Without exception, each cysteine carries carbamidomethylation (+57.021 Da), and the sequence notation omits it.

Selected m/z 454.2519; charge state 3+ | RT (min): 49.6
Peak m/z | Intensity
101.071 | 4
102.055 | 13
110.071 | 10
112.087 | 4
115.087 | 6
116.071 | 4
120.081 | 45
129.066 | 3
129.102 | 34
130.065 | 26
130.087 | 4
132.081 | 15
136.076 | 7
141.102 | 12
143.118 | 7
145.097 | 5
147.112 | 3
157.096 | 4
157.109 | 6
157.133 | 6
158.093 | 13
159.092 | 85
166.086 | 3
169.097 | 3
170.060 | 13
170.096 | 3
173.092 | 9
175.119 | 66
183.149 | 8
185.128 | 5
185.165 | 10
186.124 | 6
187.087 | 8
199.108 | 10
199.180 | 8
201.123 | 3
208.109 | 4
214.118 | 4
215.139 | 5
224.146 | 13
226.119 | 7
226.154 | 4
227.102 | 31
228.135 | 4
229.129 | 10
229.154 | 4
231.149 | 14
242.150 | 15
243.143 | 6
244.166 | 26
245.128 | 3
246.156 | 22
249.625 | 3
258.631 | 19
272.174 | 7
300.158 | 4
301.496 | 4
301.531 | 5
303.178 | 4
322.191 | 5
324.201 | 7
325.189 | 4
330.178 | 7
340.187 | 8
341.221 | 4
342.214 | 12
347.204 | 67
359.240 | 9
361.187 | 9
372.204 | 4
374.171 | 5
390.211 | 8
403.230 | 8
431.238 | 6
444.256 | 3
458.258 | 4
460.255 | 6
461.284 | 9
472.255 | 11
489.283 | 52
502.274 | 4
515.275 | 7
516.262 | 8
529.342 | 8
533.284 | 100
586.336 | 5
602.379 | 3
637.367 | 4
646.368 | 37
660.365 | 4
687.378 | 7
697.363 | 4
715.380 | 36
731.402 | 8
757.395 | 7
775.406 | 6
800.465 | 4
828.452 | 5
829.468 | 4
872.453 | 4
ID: KNVFPELWTAR
Probability correct: 0.99
Chemical formula: C64H97N17O16
Calculated mass: 1359.7299 Da
Error: +2.9 ppm
Bonds covered: 9 of 10
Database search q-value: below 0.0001
Marked peaks: [(533.284, "y4"), (159.092, "imm W"), (347.204, "y3"), (175.119, "y1"), (489.283, "b4"), (120.081, "imm F"), (646.368, "y5"), (715.380, "b6"), (227.102, "PE internal"), (246.156, "y2"), (258.631, "y4-NH3 2+"), (102.055, "imm E"), (158.093, "y1-NH3"), (342.214, "b3"), (472.255, "b4-NH3"), (229.129, "y2-NH3"), (199.108, "PE-CO internal"), (173.092, "TA internal"), (461.284, "a4"), (361.187, "NVF internal"), (516.262, "y4-NH3"), (340.187, "PEL internal"), (226.119, "b2-NH3"), (330.178, "y3-NH3"), (324.201, "b3-H2O"), (687.378, "a6"), (757.395, "y6-H2O"), (515.275, "y4-H2O"), (157.109, "y1-H2O"), (186.124, "NV-CO internal"), (775.406, "y6"), (243.143, "b2"), (145.097, "TA-CO internal"), (374.171, "FPE internal"), (586.336, "b5"), (325.189, "b3-NH3"), (112.087, "imm R-NH3"), (697.363, "b6-H2O"), (214.118, "NV internal"), (245.128, "FP internal")]

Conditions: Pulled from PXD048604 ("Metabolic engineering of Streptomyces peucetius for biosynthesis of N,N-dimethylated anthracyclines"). The sample derives from Streptomyces peucetius subsp. caesius. Digestion enzyme: trypsin. The fragmentation method was HCD, and the measurements were made on Q Exactive HF.